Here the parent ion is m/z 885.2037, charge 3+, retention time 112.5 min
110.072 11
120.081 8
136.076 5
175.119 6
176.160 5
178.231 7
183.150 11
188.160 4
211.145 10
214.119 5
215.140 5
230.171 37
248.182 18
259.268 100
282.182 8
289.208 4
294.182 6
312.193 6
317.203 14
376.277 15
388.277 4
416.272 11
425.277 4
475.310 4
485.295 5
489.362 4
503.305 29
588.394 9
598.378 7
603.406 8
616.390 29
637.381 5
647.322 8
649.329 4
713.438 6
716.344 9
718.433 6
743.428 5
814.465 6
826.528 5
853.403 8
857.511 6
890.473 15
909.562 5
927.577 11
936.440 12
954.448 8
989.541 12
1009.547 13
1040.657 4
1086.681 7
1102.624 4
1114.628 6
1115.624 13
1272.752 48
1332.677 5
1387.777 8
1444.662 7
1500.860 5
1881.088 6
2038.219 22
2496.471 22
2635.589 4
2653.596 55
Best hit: (tmt)-SVSLPITLIIDGEIVRDNLK(tmt), weak, 50%; alternatively (tmt)-SVSLPITLIIDGELVRDNLK(tmt), weak, 50%
These differ only by I and L, which have the same mass.
Neutral mass: 2652.589 Da
Peak annotations, taking the likeliest candidate: 230.171 is tag ion; 289.208 is a1; 294.182 is int. PIT-18; 312.193 is int. PIT; 317.203 is b1; 376.277 is y1; 388.277 is a2; 416.272 is b2; 425.277 is int. LPIT; 475.310 is a3; 485.295 is b3-18; 489.362 is y2; 503.305 is b3; 588.394 is a4; 598.378 is b4-18; 603.406 is y3; 616.390 is b4; 713.438 is b5; 718.433 is y4; 826.528 is b6; 857.511 is y5-17; 909.562 is b7-18; 927.577 is b7; 1040.657 is b8; 1086.681 is y7; 1272.752 is y9; 1387.777 is y10; 1500.860 is y11; 2038.219 is y16; 2653.596 is precursor

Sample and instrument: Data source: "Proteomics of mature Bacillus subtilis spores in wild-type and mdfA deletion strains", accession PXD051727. Source species: Bacillus subtilis PY79. Experimental condition: strain: PY79; material: mature spores; extract: high pH reversed-phase peptide fraction; fraction: 6. Enzymatic digestion was performed using trypsin. What were the spectra measured on? Orbitrap Fusion.